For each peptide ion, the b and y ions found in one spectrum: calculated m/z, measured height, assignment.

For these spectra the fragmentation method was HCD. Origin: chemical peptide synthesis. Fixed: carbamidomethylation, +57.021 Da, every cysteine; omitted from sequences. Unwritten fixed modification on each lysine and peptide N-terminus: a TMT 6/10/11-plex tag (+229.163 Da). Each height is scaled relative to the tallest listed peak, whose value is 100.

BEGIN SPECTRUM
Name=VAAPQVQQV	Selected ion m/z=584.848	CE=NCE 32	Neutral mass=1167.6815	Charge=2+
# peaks
118.086,3.0 <y1>
246.145,20.0 <y2>
329.239,8.0 <b1>
374.203,5.0 <y3>
400.276,15.0 <b2>
471.313,95.0 <b3>
568.366,4.0 <b4>
696.424,100.0 <b5>
698.383,2.0 <y6>
795.493,48.0 <b6>
923.551,25.0 <b7>
END SPECTRUM

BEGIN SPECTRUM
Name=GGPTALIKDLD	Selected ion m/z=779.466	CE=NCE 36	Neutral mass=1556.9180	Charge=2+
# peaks
287.192,14.0 <b1>
344.213,16.0 <b2>
441.266,3.0 <b3>
473.295,3.0 <y6 2+>
542.314,8.0 <b4>
598.892,22.0 <b8 2+>
613.351,20.0 <b5>
656.405,100.0 <b9 2+>
712.948,15.0 <b10 2+>
719.414,18.0 <y4>
726.435,29.0 <b6>
832.498,11.0 <y5>
839.519,16.0 <b7>
945.582,9.0 <y6>
1016.619,4.0 <y7>
1214.719,4.0 <y9>
1271.741,3.0 <y10>
END SPECTRUM

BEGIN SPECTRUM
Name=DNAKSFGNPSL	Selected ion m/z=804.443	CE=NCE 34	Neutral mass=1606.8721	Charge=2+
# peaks
219.134,11.0 <y2>
316.187,36.0 <y3>
345.197,24.0 <b1>
459.240,10.0 <b2>
487.787,14.0 <b5 2+>
530.277,7.0 <b3>
561.321,14.0 <b6 2+>
589.832,22.0 <b7 2+>
632.348,2.0 <y10 2+>
646.854,100.0 <b8 2+>
695.380,8.0 <b9 2+>
738.896,12.0 <b10 2+>
887.535,4.0 <b4>
974.567,2.0 <b5>
1078.609,2.0 <y8>
1121.635,3.0 <b6>
1149.646,1.0 <y9>
1178.657,3.0 <b7>
1263.689,2.0 <y10>
1292.700,10.0 <b8>
END SPECTRUM

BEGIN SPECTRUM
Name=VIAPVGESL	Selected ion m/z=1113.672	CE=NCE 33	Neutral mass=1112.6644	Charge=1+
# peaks
219.134,4.0 <y2>
329.239,56.0 <b1>
405.198,1.0 <y4>
442.323,76.0 <b2>
504.266,1.0 <y5>
513.360,100.0 <b3>
601.319,24.0 <y6>
610.413,7.0 <b4>
672.356,8.0 <y7>
709.481,15.0 <b5>
766.502,6.0 <b6>
895.545,12.0 <b7>
982.577,4.0 <b8>
END SPECTRUM

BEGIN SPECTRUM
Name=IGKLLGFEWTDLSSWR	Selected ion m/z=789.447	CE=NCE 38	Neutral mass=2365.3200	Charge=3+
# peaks
175.119,55.0 <y1>
343.254,31.0 <b1>
361.198,11.0 <y2>
379.270,35.0 <b3 2+>
400.276,8.0 <b2>
435.812,53.0 <b4 2+>
448.230,10.0 <y3>
492.355,48.0 <b5 2+>
520.865,42.0 <b6 2+>
535.262,12.0 <y4>
594.399,28.0 <b7 2+>
648.346,100.0 <y5>
658.921,70.0 <b8 2+>
751.960,15.0 <b9 2+>
757.534,4.0 <b3>
763.373,14.0 <y6>
802.484,11.0 <b10 2+>
859.998,61.0 <b11 2+>
864.421,16.0 <y7>
870.618,3.0 <b4>
916.540,6.0 <b12 2+>
960.056,3.0 <b13 2+>
983.702,3.0 <b5>
1003.572,2.0 <b14 2+>
1012.544,14.0 <y15 2+>
1040.723,2.0 <b6>
1050.500,17.0 <y8>
1096.611,6.0 <b15 2+>
1179.543,8.0 <y9>
1316.834,2.0 <b8>
1326.611,4.0 <y10>
1383.633,12.0 <y11>
1496.717,4.0 <y12>
1609.801,2.0 <y13>
END SPECTRUM

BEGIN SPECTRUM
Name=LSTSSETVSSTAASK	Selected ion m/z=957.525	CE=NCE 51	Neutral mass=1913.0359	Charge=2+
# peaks
343.254,100.0 <b1>
376.276,30.0 <y1>
430.286,72.0 <b2>
463.308,25.0 <y2>
531.334,38.0 <b3>
534.345,13.0 <y3>
605.382,8.0 <y4>
618.366,34.0 <b4>
705.398,28.0 <b5>
793.462,2.0 <y6>
834.441,42.0 <b6>
880.494,3.0 <y7>
935.488,16.0 <b7>
1034.557,4.0 <b8>
1121.589,2.0 <b9>
END SPECTRUM

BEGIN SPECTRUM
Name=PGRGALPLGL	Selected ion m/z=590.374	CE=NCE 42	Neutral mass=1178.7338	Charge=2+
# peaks
132.102,18.0 <y1>
189.123,22.0 <y2>
302.207,9.0 <y3>
334.706,27.0 <b5 2+>
384.244,2.0 <b2>
391.248,48.0 <b6 2+>
399.260,28.0 <y4>
439.774,100.0 <b7 2+>
496.316,26.0 <b8 2+>
512.344,4.0 <y5>
524.827,16.0 <b9 2+>
540.346,6.0 <b3>
597.367,6.0 <b4>
640.403,13.0 <y7>
668.404,17.0 <b5>
781.488,37.0 <b6>
853.525,2.0 <y9>
878.541,2.0 <b7>
991.625,3.0 <b8>
1048.646,3.0 <b9>
END SPECTRUM

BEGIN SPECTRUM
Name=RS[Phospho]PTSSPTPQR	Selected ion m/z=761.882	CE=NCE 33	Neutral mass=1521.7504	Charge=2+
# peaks
175.119,33.0 <y1>
386.271,48.0 <b1>
400.230,32.0 <y3>
553.270,7.0 <b2>
598.331,30.0 <y5>
674.827,9.0 <b10 2+>
685.363,29.0 <y6>
772.395,14.0 <y7>
970.495,100.0 <y9>
1137.494,7.0 <y10>
1348.646,4.0 <b10>
END SPECTRUM